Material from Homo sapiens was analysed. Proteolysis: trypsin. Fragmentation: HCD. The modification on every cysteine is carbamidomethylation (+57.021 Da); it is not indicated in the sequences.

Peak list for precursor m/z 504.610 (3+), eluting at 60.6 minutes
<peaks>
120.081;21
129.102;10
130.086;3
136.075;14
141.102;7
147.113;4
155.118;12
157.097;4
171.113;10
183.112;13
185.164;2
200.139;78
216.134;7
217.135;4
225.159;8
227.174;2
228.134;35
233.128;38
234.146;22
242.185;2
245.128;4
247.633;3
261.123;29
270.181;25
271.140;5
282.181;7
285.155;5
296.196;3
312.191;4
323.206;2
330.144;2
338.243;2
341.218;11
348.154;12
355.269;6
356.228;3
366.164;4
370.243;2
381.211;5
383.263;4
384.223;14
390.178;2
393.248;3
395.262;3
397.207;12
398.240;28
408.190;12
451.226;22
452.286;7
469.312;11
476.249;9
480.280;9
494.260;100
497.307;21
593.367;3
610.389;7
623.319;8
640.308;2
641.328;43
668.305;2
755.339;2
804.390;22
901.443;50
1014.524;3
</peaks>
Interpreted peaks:
147.113 y1 +K
234.146 y2 +S
397.207 y3 +Y
494.260 y4 +P
247.633 y4^2
641.328 y5 +F
804.390 y6 +Y
901.443 y7 +P
451.226 y7^2
1014.524 y8 +I
228.134 b2 +NI
341.218 b3 +I
398.240 b4 +G
497.307 b5 +V
610.389 b6 +I
129.102 y1-H2O
130.086 y1-NH3
216.134 y2-H2O
476.249 y4-H2O
623.319 y5-H2O
323.206 b3-H2O
381.211 b4-NH3
480.280 b5-NH3
593.367 b6-NH3
200.139 a2
370.243 a4
469.312 a5
157.097 GV internal
171.113 IG internal
217.135 FP-CO internal
227.174 II internal
233.128 PY-CO internal
245.128 FP internal
261.123 PY internal
270.181 IGV internal
330.144 PYS-H2O internal
348.154 PYS internal
383.263 IIGV internal
408.190 PYF internal
668.305 PYFPY internal
755.339 PYFPYS internal
120.081 imm F
136.075 imm Y
Candidates:
#1 NIIGVIPYFPYSK picked at isotope +1 (0.90)
Modifications: none | Calculated monoisotopic mass: 1509.8232 Da | Matched intensity: 86% | Measured neutral mass: 1510.808 Da (M+1 peak) | Order taken from the database: N1-I2